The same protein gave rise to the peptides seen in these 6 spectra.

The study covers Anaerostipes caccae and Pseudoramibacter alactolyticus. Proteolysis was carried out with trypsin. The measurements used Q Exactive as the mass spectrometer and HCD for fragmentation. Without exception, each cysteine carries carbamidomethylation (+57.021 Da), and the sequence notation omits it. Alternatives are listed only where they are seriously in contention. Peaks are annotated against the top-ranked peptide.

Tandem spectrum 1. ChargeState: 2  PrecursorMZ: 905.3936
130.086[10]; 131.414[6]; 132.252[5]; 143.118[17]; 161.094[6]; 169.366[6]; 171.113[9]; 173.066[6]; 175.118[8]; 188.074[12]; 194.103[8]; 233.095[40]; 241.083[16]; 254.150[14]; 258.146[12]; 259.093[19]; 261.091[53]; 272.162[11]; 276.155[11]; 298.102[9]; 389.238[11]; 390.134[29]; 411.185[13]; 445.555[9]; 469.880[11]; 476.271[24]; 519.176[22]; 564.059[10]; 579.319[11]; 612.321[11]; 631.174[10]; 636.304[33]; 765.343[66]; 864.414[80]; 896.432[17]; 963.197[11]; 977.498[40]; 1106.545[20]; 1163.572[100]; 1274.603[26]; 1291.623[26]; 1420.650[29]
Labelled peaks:
ion	m/z
y1-NH3+	130.09
a2+	233.10
internal EE-H2O	241.08
y2-H2O+	258.15
internal EE	259.09
b2+	261.09
y2+	276.16
y3+	389.24
b3+	390.13
y4+	476.27
b4+	519.18
y5+	636.30
y6+	765.34
y7+	864.41
y8+	977.50
y9+	1106.55
y10+	1163.57
y11-NH3+	1274.60
y11+	1291.62
y12+	1420.65
ID: MEEEQGEIVECSIEK
P(correct): 90%

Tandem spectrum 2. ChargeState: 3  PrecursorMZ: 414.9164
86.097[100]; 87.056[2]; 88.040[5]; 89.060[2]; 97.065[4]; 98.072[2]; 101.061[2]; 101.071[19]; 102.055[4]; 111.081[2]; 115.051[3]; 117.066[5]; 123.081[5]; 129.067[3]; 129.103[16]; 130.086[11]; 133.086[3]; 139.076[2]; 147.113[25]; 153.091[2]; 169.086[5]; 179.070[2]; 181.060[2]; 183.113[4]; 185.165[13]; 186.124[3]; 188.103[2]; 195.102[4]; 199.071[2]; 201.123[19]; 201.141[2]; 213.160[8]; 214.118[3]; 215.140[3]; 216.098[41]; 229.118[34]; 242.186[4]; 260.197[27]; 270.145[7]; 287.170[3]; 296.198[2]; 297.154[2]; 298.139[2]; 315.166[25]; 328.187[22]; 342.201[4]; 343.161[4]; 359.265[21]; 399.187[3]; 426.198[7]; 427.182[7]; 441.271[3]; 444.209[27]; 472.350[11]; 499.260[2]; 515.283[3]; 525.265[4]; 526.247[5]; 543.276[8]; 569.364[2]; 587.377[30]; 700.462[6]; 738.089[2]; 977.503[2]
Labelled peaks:
ion	m/z
immonium L/I	86.10
immonium N	87.06
immonium D	88.04
immonium E	102.06
y1-H2O+	129.10
y1-NH3+	130.09
y1+	147.11
internal VL-CO	185.17
internal NV-CO	186.12
a2+	188.10
b2-NH3+	199.07
internal VE-CO	201.12
internal VL	213.16
internal NV	214.12
b2+	216.10
internal VE	229.12
y2-H2O+	242.19
y2+	260.20
a3+	287.17
b3-H2O+	297.15
b3-NH3+	298.14
b3+	315.17
internal VEV	328.19
internal EVL	342.20
internal NVE	343.16
y3+	359.27
b4-H2O+	426.20
b4-NH3+	427.18
internal VEVL	441.27
b4+	444.21
y4+	472.35
a5+	515.28
b5-H2O+	525.27
b5-NH3+	526.25
b5+	543.28
y5-H2O+	569.36
y5+	587.38
y6+	700.46
ID: TNVEVLDIVLK
P(correct): 99%

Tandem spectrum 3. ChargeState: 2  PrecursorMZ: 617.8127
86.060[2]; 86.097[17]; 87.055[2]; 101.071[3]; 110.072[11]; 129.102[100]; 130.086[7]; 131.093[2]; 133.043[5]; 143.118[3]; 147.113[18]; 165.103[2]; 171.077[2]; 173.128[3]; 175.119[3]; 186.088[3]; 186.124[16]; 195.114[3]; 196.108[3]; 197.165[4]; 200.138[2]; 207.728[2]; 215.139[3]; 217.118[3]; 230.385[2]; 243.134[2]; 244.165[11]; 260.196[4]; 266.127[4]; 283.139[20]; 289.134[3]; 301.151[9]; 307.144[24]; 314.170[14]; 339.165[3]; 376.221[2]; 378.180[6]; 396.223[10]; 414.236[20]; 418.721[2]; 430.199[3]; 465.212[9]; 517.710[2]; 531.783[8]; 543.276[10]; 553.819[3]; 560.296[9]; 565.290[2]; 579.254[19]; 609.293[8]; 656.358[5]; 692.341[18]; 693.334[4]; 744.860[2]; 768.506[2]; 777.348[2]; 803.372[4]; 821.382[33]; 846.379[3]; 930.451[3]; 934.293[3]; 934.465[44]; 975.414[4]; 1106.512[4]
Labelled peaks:
ion	m/z
immonium L/I	86.10
immonium N	87.06
y1-H2O+	129.10
y1-NH3+	130.09
immonium C(cam)	133.04
y1+	147.11
internal GK	186.12
internal LE-CO	215.14
internal LE	243.13
b3-H2O+	283.14
y2-H2O+	289.13
b3+	301.15
y2+	307.14
y3+	378.18
b4-H2O+	396.22
b4+	414.24
y4+	465.21
y9++	531.78
b5+	543.28
y10++	560.30
y5+	579.25
parent-NH3++	609.29
b6+	656.36
y6+	692.34
y7-H2O+	803.37
y7+	821.38
y8+	934.47
ID: DGKLEINSACK
P(correct): 99%

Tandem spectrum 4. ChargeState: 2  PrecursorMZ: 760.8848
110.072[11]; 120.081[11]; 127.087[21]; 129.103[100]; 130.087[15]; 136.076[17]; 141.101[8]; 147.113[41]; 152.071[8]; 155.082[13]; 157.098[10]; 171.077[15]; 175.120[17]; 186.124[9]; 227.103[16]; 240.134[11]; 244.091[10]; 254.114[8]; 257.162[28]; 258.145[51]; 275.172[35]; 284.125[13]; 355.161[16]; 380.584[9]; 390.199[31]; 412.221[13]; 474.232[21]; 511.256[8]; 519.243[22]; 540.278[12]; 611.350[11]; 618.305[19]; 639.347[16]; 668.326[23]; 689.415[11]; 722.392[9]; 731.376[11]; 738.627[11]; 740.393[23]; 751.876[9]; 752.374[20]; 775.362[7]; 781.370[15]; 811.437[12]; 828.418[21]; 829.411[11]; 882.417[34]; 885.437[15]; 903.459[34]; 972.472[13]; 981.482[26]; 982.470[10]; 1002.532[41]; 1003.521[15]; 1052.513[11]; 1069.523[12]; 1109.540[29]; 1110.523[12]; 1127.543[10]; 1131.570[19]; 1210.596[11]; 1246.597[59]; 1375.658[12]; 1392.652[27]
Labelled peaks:
ion	m/z
internal GP-CO	127.09
y1-H2O+	129.10
y1-NH3+	130.09
immonium Y	136.08
y1+	147.11
internal GP	155.08
b2+	186.12
internal PE	227.10
y2-H2O+	257.16
y2-NH3+	258.15
y2+	275.17
internal GPE	284.13
internal PEGA	355.16
y3+	390.20
b4+	412.22
y4+	519.24
b6+	540.28
a7+	611.35
y5+	618.31
b7+	639.35
y12++	668.33
b8-H2O+	722.39
b8+	740.39
parent-H2O++	751.88
parent-NH3++	752.37
y6+	781.37
y7+	882.42
b9-H2O+	885.44
b9+	903.46
y8+	981.48
b10+	1002.53
y9+	1052.51
y10+	1109.54
b11+	1131.57
b12+	1246.60
y13-NH3+	1375.66
y13+	1392.65
ID: KGPEGAVTYVEDQK
P(correct): 99%

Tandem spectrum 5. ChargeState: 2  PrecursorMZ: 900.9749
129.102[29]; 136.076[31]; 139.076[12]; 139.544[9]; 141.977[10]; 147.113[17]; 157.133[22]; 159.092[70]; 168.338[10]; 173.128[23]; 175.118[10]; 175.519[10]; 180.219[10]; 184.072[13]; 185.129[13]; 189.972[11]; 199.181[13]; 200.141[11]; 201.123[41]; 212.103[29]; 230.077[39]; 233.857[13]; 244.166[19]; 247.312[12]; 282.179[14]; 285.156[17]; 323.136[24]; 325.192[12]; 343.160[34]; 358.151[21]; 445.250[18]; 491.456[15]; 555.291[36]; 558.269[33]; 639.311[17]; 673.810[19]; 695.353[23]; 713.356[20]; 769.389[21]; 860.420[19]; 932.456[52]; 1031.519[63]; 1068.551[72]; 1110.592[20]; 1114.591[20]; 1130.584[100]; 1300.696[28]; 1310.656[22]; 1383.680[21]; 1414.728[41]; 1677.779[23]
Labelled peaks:
ion	m/z
y1-H2O+	129.10
immonium Y	136.08
y1+	147.11
immonium W	159.09
a2+	173.13
b2+	201.12
internal NGI	285.16
internal WNG	358.15
y5+	555.29
b5+	558.27
y7+	769.39
y8+	932.46
y9+	1031.52
b10-NH3+	1114.59
y10+	1130.58
y12+	1300.70
b12+	1383.68
y13+	1414.73
ID: SLWNGIVVYVDHVDGK
P(correct): 90%

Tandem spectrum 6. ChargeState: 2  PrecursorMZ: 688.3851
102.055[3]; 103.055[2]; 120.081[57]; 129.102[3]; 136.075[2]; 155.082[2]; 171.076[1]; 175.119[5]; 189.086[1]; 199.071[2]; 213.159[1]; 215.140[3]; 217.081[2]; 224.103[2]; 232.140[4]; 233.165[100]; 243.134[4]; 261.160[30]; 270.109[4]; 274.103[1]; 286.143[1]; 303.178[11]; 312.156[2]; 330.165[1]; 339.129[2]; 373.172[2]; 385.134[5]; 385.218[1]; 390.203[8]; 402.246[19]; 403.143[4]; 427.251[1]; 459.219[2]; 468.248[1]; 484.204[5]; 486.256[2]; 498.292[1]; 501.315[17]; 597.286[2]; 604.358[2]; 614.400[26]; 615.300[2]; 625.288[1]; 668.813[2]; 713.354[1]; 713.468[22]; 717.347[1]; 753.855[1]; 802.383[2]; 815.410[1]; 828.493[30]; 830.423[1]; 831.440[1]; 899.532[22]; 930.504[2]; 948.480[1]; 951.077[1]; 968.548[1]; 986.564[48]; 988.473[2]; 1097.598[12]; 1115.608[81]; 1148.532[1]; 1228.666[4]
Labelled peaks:
ion	m/z
immonium E	102.06
immonium F	120.08
y1+	175.12
internal ES-CO	189.09
internal ES-H2O	199.07
internal VL	213.16
internal IE-CO	215.14
internal ES	217.08
y2+	232.14
a2+	233.17
internal IE	243.13
b2+	261.16
internal SAD	274.10
internal ADV	286.14
y3+	303.18
internal IES-H2O	312.16
internal IES	330.17
internal SADV	373.17
y4-NH3+	385.22
b3+	390.20
y4+	402.25
y5+	501.32
y6+	614.40
y7+	713.47
y8+	828.49
y9+	899.53
y10-H2O+	968.55
y10+	986.56
y11-H2O+	1097.60
y11+	1115.61
ID: FIESADVLVVAGR
P(correct): 99%

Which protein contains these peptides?
Electron transfer flavoprotein FAD-binding domain protein (etfA, B0MCR0, Anaerostipes caccae).

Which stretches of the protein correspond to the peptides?
DGKLEINSACK (30-40), KGPEGAVTYVEDQK (48-61), SLWNGIVVYVDHVDGK (68-83), MEEEQGEIVECSIEK (238-252), TNVEVLDIVLK (257-267), FIESADVLVVAGR (272-284).

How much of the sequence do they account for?
80 of its 397 residues (20%).